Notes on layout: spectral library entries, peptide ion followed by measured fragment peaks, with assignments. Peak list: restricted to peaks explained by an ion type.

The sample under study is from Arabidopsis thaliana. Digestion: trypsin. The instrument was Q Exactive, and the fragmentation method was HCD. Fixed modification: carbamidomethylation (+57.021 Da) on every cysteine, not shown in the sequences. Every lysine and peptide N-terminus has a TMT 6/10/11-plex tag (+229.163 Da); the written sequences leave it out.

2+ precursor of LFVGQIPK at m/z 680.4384
<peaks>
120.080: 13 imm(F)
186.087: 3 int GQ
219.148: 3 int FV-CO
230.169: 79 whole tag
247.143: 2 int FV
285.153: 3 int VGQ
315.257: 20 a1
343.252: 35 b1
376.274: 18 y1
432.221: 4 int FVGQ
462.326: 6 a2
473.326: 100 y2
490.320: 37 b2
561.395: 6 a3
586.412: 12 y3
589.389: 16 b3
646.411: 14 b4
647.424: 3 b4 M+1
697.445: 2 y4-NH3
714.467: 3 y4
746.473: 14 a5
771.489: 20 y5
774.467: 54 b5
859.560: 8 a6
860.575: 3 a6 M+1
870.556: 9 y6
887.550: 24 b6
1017.625: 12 y7
</peaks>
Posterior probability: 0.99

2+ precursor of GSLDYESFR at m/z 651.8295
<peaks>
112.087: 10 imm(R-NH3)
120.081: 34 imm(F)
136.075: 43 imm(Y)
158.091: 10 y1-NH3
175.118: 71 y1
207.112: 14 int SF-CO
230.169: 100 whole tag
235.107: 13 int SF
305.159: 17 y2-NH3
346.234: 9 a2
392.191: 11 y3-NH3
409.220: 20 y3
487.302: 11 b3
602.335: 96 b4
701.321: 59 y5
765.399: 23 b5
894.438: 28 b6
963.462: 11 b7-H2O
981.471: 12 b7
1128.525: 11 b8
</peaks>
Posterior probability: 0.99

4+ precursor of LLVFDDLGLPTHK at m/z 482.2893
<peaks>
110.071: 12 imm(H)
120.080: 100 imm(F)
143.118: 6 int LG-CO
171.112: 4 int LG
199.107: 23 int PT
201.123: 9 int DL-CO
229.119: 5 int DL
230.169: 22 whole tag
257.170: 30 y2^2
263.101: 5 int FD
286.139: 8 int DLG
307.694: 14 y3^2
315.256: 7 a1
343.252: 31 b1
347.218: 4 y4-H2O^2
356.219: 44 y4^2
376.274: 26 y1
378.134: 4 int FDD
441.271: 10 y6^2
456.336: 58 b2
513.333: 16 y2
527.407: 5 a3
555.405: 38 b3
612.844: 4 y9^2
614.376: 7 y3
711.432: 36 y4
932.518: 9 b6
</peaks>
Posterior probability: 0.99